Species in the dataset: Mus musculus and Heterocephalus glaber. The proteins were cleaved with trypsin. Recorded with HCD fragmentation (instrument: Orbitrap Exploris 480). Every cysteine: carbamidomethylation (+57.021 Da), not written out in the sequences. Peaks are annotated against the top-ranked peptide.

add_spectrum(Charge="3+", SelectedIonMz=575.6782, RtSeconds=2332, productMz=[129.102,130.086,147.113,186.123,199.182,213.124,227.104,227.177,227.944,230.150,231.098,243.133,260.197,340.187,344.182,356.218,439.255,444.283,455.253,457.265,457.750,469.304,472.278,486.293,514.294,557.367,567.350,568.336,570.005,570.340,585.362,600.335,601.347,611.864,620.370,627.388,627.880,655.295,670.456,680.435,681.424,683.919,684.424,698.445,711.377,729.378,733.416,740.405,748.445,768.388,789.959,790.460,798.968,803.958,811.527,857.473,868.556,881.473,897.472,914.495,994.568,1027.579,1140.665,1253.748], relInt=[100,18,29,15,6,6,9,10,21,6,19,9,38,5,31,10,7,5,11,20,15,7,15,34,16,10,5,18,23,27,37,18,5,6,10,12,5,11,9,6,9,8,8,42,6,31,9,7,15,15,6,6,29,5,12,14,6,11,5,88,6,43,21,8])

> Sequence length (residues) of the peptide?
It contains 15 residues.

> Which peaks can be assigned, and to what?
y1+ 147.113, y2+ 260.197, y4+ 486.293, y5+ 600.335, y6+ 729.378, y7+ 857.473, y8+ 914.495, y8++ 457.750, y9+ 1027.579, y9++ 514.294, y10+ 1140.665, y11+ 1253.748, y12++ 683.919, y13++ 748.445, y14++ 798.968, b2+ 230.150, b4+ 472.278, b5+ 585.362, b6+ 698.445, b7+ 811.527, b8+ 868.556, b11++ 620.370, b13++ 733.416, b14++ 789.959, y1-H2O+ 129.102, y1-NH3+ 130.086, y8-NH3+ 897.472, b2-NH3+ 213.124, b4-NH3+ 455.253, b5-H2O+ 567.350, b5-NH3+ 568.336, b6-H2O+ 680.435, b6-NH3+ 681.424, a4+ 444.283, a5+ 557.367, precursor-NH3+++ 570.005, internal GK 186.123, internal LL-CO 199.182, internal PE 227.104, internal LL 227.177, internal TE 231.098, internal EL 243.133, internal PEL 340.187, internal TEL 344.182, internal ELL 356.218, internal TELL 457.265, internal ELLL 469.304, precursor-NH3+++ isotope 570.340, y12++ isotope 684.424, b14++ isotope 790.460

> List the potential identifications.
KTELLLLGKENPELK, 99%